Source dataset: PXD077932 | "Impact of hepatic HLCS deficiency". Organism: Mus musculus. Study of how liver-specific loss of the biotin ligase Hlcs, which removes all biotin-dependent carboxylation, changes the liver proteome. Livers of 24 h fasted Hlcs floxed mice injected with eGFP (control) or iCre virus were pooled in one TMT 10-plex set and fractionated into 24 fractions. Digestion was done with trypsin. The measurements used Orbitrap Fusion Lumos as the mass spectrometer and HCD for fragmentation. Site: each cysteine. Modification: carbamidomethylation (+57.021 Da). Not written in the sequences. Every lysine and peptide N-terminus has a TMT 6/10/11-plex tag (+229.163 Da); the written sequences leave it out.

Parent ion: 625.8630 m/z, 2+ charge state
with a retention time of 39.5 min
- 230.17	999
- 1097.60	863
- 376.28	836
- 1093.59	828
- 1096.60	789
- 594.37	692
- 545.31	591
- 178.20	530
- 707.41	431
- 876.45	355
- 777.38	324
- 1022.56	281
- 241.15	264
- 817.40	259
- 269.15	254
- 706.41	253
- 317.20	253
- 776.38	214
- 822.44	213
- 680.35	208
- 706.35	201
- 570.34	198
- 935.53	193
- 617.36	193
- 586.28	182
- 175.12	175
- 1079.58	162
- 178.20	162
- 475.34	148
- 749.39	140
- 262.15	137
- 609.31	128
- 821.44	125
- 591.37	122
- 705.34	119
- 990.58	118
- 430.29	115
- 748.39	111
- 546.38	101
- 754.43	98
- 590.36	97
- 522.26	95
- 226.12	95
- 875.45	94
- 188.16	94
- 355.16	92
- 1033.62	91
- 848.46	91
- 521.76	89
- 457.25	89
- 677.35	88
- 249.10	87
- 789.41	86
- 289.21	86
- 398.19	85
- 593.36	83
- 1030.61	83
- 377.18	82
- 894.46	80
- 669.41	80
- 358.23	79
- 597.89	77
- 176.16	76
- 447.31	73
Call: SLDCAVK
Confidence: 99%
PTMs: only the fixed ones; Chemical formula: C48[13C]8H97N11[15N]2O16S; Calculated mass: 1249.7106 Da; Share of listed intensity explained: 29%; Backbone bonds with an ion: 6 of 6; Protein: Short-chain specific acyl-CoA dehydrogenase, mitochondrial (Acads, Q07417); Residues: 286-292; Protein's organism: Mus musculus; Neutral mass: 1249.711 Da; Cleavage: one end was not made by the enzyme
Matched peaks: 230.17 (tag ion); 289.21 (a_1+); 317.20 (b_1+); 376.28 (y_1+); 430.29 (b_2+); 475.34 (y_2+); 545.31 (b_3+); 546.38 (y_3+); 677.35 (a_4+); 705.34 (b_4+); 706.41 (y_4+); 748.39 (a_5+); 776.38 (b_5+); 821.44 (y_5+); 875.45 (b_6+)